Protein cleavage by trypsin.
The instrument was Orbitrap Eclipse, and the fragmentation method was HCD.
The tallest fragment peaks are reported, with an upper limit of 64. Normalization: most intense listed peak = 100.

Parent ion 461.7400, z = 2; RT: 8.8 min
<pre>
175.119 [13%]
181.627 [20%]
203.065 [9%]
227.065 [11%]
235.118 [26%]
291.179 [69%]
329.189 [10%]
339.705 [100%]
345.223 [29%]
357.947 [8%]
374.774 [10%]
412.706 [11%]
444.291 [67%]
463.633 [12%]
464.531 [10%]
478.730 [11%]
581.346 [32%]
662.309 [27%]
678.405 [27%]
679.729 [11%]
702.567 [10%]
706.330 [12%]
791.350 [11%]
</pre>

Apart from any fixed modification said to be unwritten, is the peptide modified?
Modifications to report: none.

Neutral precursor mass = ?
Neutral mass: 921.465 Da; formula: (m/z − 1.00728) × 2.

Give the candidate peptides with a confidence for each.
EDPHVAVR (99%)

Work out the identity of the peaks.
y6++ (339.705), y5++ (291.179), y4 (444.291), y5 (581.346), y3 (345.223), y6 (678.405), internal-PH (235.118), y1 (175.119), b2-H2O (227.065)

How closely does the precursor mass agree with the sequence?
The calculated m/z equals 461.7407; accordingly, the error equals -1.5 ppm.

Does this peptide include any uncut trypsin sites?
Zero missed sites.